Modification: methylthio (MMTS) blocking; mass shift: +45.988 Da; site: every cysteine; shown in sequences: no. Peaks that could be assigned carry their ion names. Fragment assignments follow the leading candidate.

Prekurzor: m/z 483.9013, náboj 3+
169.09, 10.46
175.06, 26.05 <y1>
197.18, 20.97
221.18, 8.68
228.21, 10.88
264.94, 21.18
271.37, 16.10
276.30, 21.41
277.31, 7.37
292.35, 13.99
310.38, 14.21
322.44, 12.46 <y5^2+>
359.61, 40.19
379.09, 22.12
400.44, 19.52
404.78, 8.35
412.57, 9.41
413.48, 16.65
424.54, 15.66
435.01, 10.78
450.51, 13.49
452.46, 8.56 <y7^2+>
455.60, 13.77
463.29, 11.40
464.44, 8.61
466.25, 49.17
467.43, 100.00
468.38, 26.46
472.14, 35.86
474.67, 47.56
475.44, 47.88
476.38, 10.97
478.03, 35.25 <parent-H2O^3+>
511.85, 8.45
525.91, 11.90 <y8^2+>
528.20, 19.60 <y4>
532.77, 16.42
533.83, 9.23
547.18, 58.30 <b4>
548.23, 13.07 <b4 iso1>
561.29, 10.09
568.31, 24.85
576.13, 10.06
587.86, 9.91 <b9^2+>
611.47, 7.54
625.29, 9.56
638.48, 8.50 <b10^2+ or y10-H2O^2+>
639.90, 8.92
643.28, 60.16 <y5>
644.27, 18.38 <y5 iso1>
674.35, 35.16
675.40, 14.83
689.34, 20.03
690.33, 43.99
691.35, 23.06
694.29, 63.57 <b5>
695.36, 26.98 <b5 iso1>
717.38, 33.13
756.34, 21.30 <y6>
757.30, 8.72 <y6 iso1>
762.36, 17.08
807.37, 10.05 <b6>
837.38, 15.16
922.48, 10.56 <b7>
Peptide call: RQDFFLDDHTR
Conf.: 99%
Other candidates: n/a
Mods: none
Elemental formula: C63H92N20O20
Precursor error: +1.6 ppm
Cleavages seen: 7 of 10
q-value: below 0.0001
Protein's organism: Bemisia tabaci
Measured neutral mass: 1448.682 Da

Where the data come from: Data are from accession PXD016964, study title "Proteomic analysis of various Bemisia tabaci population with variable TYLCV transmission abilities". This sample is of Bemisia tabaci origin. Recorded for this sample: material: whole adult insects; medium: cotton seedlings. The sample was digested using trypsin. Tandem mass spectra were obtained on LTQ Orbitrap Velos. Expect fragment mass errors of up to 0.5 m/z.